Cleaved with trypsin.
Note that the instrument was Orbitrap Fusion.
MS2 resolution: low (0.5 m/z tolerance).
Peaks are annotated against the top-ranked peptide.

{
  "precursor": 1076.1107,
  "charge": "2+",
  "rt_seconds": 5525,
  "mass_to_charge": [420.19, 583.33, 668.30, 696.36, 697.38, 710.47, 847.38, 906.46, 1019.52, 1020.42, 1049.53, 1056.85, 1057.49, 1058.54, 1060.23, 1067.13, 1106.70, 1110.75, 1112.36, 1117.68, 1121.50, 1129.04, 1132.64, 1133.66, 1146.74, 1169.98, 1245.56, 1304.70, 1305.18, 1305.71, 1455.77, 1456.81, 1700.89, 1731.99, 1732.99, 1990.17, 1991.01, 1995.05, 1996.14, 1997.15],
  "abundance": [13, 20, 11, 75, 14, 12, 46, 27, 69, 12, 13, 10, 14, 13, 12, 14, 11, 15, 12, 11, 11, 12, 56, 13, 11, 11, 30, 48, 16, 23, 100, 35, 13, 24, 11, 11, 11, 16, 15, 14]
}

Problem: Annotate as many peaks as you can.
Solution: 710.47 y3 | 847.38 y4 | 1019.52 y6 | 1245.56 y8 | 1455.77 y10 | 1731.99 y12 | 420.19 b1 | 583.33 b2 | 696.36 b3 | 906.46 b5 | 1304.70 b9 | 1700.89 b12 | 668.30 a3 | 1132.64 y7 or b7 | 1067.13 prec-H2O(2+) | 697.38 b3 M+1 | 1020.42 y6 M+1 | 1456.81 y10 M+1 | 1732.99 y12 M+1

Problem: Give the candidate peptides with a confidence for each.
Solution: [TMTpro]-DYLPILLGDHMQK[TMTpro]
Estimated confidence: almost certain
Lower-ranked matches: -

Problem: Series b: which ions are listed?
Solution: b1, b2, b3, b5, b9 and b12.

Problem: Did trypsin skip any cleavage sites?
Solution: Missed cleavages: none.